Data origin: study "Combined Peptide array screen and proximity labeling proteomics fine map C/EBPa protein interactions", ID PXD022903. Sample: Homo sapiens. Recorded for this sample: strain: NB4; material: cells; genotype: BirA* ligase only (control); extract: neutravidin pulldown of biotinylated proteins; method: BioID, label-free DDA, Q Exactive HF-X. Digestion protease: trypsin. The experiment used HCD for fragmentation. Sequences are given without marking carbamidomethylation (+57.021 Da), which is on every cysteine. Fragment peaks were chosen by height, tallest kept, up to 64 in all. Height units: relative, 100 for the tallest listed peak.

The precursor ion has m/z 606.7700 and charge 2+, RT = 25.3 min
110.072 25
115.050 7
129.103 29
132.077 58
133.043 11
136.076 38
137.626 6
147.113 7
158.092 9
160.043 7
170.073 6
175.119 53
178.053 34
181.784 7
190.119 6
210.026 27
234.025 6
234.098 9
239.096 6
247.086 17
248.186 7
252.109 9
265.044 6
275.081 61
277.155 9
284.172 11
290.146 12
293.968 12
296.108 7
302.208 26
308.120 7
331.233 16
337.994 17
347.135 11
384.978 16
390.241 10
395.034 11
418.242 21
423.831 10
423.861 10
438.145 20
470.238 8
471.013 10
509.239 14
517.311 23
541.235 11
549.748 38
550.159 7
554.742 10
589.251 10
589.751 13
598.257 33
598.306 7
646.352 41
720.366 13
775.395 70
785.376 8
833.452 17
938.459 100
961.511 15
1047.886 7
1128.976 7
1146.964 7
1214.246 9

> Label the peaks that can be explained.
175.119: y1, 290.146: y2, 418.242: y3, 517.311: y4, 646.352: y5, 775.395: y6, 938.459: y7, 549.748: y8 2+, 275.081: b2, 438.145: b3, 158.092: y1-NH3, 541.235: y8-NH3 2+, 550.159: b4-NH3, 247.086: a2, 598.257: precursor-NH3 2+, 133.043: imm(C(cam)), 136.076: imm(Y)

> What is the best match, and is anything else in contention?
NCYEEVKDR
Confidence: 99%

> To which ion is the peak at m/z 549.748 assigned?
m/z 549.748 corresponds to y8 2+, i.e. the last 8 residues (CYEEVKDR), charge 2+.

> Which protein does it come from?
Cofilin-1 (CFL1, P23528), residues 138 to 146.